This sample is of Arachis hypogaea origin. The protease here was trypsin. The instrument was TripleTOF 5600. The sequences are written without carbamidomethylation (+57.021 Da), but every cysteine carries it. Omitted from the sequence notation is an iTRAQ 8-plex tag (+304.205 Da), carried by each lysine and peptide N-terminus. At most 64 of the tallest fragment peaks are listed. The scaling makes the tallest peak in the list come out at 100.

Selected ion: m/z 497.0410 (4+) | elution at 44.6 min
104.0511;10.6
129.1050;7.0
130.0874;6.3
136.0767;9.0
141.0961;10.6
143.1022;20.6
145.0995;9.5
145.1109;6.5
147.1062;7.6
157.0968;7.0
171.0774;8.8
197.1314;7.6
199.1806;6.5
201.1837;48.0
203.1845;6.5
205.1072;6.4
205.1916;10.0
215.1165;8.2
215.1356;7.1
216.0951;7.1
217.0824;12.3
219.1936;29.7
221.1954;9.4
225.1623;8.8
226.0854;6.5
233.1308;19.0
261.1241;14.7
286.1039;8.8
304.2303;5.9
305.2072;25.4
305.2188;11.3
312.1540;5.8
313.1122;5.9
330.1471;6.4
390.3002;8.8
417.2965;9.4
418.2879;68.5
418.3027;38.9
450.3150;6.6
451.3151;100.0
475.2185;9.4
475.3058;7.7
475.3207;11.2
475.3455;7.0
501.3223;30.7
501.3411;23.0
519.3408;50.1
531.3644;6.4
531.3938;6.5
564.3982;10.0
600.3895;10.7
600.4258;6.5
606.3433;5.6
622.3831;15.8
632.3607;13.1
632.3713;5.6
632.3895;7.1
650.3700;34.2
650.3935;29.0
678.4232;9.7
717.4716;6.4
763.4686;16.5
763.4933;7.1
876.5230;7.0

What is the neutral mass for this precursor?
1984.135 Da = 4 × (m/z − 1.00728).

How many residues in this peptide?
The peptide is 12 residues long.

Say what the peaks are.
451.3151: y1 +K
564.3982: y2 +I
678.4232: y3 +N
418.3027: b1 +L
519.3408: b2 +T
650.3935: b3 +M
763.4686: b4 +L
876.5230: b5 +L
501.3411: b2-18
632.3713: b3-18
390.3002: a1
622.3831: a3
104.0511: imm. M
305.2072: intact tag

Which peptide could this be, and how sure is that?
LTMLLTDSQNIK (99%)